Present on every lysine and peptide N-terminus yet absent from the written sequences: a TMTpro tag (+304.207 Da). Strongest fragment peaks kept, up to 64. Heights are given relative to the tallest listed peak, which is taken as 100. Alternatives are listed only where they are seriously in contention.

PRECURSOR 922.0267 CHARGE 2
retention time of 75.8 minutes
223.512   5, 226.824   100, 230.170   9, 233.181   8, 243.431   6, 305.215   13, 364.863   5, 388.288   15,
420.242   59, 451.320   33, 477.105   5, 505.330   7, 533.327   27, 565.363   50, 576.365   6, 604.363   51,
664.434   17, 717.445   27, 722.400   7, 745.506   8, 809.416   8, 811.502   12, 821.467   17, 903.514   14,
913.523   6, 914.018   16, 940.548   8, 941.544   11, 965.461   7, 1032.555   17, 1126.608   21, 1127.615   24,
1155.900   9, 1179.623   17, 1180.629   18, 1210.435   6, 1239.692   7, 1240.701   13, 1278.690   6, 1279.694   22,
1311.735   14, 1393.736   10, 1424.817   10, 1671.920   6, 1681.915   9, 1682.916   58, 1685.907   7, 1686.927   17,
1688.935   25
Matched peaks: 451.320: y1 | 565.363: y2 | 664.434: y3 | 811.502: y4 | 940.548: y5 | 1126.608: y7 | 1239.692: y8 | 420.242: b1 | 533.327: b2 | 604.363: b3 | 717.445: b4 | 903.514: b6 | 1032.555: b7 | 1179.623: b8 | 1278.690: b9 | 505.330: a2 | 576.365: a3 | 913.523: p-NH3++ | 305.215: intact tag | 1127.615: y7 M+1 | 1180.629: b8 M+1
Assignment: DIALGEEFVNK - firm
Elemental formula: C71[13C]14H137N15[15N]4O25
Mass error: +0.2 ppm
Matched intensity: 50%
Cleavages seen: 9 of 10
Precursor neutral mass: 1842.039 Da
Stretches of unproven order: G5-E6

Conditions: Digestion of the proteins employed trypsin. Spectra were acquired on Orbitrap Fusion Lumos.